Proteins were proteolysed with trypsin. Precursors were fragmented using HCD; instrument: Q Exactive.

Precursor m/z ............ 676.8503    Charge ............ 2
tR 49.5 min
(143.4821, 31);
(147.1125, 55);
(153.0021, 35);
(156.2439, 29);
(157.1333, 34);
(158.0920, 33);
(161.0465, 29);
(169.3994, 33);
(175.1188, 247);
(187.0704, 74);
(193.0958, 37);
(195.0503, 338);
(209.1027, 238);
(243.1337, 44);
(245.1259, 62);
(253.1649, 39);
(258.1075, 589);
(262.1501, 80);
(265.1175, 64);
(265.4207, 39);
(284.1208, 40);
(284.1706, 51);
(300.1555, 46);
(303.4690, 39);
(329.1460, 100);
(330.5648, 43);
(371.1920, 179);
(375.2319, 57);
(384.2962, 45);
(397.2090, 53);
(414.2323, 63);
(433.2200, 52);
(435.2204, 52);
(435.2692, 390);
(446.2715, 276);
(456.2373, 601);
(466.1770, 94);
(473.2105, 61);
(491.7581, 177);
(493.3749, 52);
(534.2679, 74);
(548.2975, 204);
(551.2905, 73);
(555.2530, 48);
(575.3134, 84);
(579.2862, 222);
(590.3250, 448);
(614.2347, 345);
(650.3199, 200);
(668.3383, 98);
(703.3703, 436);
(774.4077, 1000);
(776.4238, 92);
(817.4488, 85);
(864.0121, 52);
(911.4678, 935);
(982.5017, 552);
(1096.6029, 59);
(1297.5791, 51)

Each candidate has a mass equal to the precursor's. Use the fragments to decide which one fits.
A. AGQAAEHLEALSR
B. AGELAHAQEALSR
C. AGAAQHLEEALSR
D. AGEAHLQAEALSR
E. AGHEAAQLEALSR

B: AGELAHAQEALSR. Matched b and y ion counts: 5 for A, 16 for B, 6 for C, 10 for D and 5 for E.

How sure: very strong
Fragment assignments: 175.1188 y1 | 262.1501 y2 | 375.2319 y3 | 446.2715 y4 | 575.3134 y5 | 703.3703 y6 | 774.4077 y7 | 911.4678 y8 | 456.2373 y8++ | 982.5017 y9 | 491.7581 y9++ | 548.2975 y10++ | 258.1075 b3 | 371.1920 b4 | 579.2862 b6 | 650.3199 b7 | 158.0920 y1-NH3 | 245.1259 y2-NH3 | 551.2905 a6 | 668.3383 precursor-NH3++ | 187.0704 GE internal | 209.1027 AH internal | 243.1337 EL internal | 300.1555 GEL internal | 329.1460 AQE internal